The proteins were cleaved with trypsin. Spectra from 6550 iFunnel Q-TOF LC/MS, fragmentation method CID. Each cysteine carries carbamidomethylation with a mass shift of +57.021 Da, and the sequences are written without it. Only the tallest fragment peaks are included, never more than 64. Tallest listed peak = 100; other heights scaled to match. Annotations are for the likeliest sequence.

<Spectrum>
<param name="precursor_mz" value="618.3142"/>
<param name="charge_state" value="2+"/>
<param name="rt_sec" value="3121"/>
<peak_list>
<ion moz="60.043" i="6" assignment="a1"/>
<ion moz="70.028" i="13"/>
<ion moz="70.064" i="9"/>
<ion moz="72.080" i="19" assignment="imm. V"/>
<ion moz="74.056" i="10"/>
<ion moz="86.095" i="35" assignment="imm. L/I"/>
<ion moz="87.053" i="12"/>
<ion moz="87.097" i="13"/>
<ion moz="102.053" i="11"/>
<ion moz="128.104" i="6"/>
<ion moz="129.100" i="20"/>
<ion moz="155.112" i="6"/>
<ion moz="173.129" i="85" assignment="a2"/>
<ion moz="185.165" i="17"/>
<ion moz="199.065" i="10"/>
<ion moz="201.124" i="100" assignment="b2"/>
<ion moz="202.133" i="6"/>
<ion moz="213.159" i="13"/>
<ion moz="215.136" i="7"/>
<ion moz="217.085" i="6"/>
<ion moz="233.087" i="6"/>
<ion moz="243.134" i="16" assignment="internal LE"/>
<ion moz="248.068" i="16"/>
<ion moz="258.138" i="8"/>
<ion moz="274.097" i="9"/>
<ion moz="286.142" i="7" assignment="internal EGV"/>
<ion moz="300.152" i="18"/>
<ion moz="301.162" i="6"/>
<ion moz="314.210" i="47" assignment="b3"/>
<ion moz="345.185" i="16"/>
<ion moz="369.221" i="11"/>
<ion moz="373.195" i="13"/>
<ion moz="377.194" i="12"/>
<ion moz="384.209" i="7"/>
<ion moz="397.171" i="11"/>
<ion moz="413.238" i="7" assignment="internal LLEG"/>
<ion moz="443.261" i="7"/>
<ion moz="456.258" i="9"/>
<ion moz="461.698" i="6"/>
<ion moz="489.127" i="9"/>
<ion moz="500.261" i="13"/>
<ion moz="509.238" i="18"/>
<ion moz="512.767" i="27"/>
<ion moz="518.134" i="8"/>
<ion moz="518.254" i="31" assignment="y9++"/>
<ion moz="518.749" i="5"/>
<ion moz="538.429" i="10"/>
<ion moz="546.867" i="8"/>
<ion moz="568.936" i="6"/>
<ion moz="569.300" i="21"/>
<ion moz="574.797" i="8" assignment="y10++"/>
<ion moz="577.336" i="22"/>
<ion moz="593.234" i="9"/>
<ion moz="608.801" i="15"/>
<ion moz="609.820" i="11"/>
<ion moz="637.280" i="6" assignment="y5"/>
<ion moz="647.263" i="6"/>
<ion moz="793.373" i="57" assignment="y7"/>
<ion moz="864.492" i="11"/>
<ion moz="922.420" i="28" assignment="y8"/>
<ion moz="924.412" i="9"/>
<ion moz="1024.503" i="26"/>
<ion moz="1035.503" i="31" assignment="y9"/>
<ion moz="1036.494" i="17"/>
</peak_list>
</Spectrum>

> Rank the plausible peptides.
SLLEGVEMTEK
Certainty: 99%

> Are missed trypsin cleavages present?
Count: 0.

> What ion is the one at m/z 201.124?
The signal at m/z 201.124 corresponds to b2, namely the first 2 residues (SL), charge 1+.

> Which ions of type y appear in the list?
y5, y7, y8, y9 and y10.